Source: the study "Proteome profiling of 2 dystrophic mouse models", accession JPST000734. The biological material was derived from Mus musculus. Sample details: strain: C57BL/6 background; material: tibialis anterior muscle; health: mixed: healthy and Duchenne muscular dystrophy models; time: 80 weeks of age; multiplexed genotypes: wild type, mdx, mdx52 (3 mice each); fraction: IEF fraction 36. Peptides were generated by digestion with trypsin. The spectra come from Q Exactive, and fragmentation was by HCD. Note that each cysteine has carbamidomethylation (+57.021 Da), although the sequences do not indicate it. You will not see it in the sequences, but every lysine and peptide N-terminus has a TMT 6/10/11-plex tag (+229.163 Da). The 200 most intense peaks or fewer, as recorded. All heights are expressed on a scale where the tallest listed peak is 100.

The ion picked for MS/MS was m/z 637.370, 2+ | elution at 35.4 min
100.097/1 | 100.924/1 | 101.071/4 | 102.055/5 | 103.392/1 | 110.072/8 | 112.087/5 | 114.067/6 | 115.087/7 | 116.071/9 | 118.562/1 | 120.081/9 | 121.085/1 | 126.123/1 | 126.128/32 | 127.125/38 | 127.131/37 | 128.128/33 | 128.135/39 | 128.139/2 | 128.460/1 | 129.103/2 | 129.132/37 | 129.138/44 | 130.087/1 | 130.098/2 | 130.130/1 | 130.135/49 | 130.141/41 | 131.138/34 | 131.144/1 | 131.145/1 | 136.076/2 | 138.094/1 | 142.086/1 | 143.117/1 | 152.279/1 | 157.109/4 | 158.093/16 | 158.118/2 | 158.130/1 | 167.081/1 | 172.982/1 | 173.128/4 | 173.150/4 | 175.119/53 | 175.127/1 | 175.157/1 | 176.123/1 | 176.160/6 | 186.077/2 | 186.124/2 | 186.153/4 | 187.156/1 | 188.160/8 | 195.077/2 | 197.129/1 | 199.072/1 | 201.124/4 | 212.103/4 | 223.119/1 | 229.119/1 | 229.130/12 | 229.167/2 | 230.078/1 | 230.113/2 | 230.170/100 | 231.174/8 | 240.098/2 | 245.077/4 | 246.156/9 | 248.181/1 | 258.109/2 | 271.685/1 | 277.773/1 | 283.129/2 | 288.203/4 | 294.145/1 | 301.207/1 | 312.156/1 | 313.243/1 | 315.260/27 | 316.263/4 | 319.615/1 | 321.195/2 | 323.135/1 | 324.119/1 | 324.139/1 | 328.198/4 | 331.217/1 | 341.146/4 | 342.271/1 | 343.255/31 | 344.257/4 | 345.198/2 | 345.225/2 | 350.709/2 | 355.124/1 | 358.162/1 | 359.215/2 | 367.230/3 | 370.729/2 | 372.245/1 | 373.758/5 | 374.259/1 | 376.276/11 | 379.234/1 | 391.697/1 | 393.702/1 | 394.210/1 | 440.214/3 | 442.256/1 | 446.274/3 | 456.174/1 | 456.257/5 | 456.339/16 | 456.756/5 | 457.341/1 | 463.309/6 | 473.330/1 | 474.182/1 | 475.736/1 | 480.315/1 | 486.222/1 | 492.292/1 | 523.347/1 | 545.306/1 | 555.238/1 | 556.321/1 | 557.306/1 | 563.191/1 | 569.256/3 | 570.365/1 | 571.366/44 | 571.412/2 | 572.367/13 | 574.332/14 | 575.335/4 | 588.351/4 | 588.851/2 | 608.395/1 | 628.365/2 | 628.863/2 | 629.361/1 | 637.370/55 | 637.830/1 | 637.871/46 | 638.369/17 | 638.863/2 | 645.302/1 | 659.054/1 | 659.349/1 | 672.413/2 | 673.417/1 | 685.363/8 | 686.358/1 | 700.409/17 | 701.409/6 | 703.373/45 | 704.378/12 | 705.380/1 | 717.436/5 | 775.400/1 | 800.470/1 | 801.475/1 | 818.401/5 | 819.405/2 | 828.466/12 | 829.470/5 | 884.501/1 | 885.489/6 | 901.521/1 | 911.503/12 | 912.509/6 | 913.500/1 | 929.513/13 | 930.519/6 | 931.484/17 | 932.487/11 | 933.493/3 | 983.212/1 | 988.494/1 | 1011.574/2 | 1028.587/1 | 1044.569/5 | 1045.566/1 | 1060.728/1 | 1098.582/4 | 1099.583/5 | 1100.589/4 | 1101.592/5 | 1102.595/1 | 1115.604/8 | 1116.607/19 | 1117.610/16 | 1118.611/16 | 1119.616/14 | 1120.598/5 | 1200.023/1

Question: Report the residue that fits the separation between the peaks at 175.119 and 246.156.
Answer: The two peaks differ by 71.037; this matches alanine (A), residue mass 71.037.

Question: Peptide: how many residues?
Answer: It contains 9 residues.

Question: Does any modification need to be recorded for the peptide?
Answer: Negative.

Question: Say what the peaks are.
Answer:
y(1)	175.119
y(2)	246.156
y(3)	345.225
y(4)	446.274
y(5)	574.332
y(6)	703.373
y(7)	818.401
y(8)	931.484
b(1)	343.255
b(2)	456.339
b(3)	571.366
b(4)	700.409
b(5)	828.466
b(6)	929.513
b(7)	1028.587
y(1)-H2O	157.109
y(1)-NH3	158.093
y(2)-NH3	229.130
y(3)-NH3	328.198
y(5)-H2O	556.321
y(5)-NH3	557.306
y(6)-H2O	685.363
b(6)-H2O	911.503
a(1)	315.260
a(4)	672.413
a(5)	800.470
a(6)	901.521
parent-H2O++	628.365
parent++	637.370
int TV-CO	173.128
int TV	201.124
int QT-H2O	212.103
int LD	229.119
int QT	230.113
int EQ-H2O	240.098
int DE	245.077
int EQ	258.109
int LDE	358.162
int DEQT	474.182
int LDEQ	486.222
Imm-Q	101.071
Imm-E	102.055
Imm-R-NH3	112.087
tag ion	230.170
reporter	126.123
reporter	126.128
reporter	127.125
reporter	127.131
reporter	128.128
reporter	128.135
reporter	128.139
reporter	129.132
reporter	129.138
reporter	130.130
reporter	130.135
reporter	130.141
reporter	131.138
reporter	131.144
reporter	131.145
y(1) iso1	176.123
tag ion iso1	231.174
a(1) iso1	316.263
b(1) iso1	344.257
b(2) iso1	457.341
b(3) iso1	572.367
y(5) iso1	575.335
parent-H2O++ iso1	628.863
parent-H2O++ iso2	629.361
parent++ iso1	637.871
parent++ iso2	638.369
a(4) iso1	673.417
b(4) iso1	701.409
y(6) iso1	704.378
y(6) iso2	705.380
a(5) iso1	801.475
y(7) iso1	819.405
b(5) iso1	829.470
b(6)-H2O iso1	912.509
b(6) iso1	930.519
y(8) iso1	932.487
y(8) iso2	933.493

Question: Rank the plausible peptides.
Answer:
- ILDEQTVAR | confident, 99%

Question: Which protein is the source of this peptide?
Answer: E3 ubiquitin-protein ligase NEURL1 (Neurl1, Q923S6), residues 307 to 315 (not unique: other genes encoding it, 1).

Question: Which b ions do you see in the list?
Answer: b1, b2, b3, b4, b5, b6 and b7.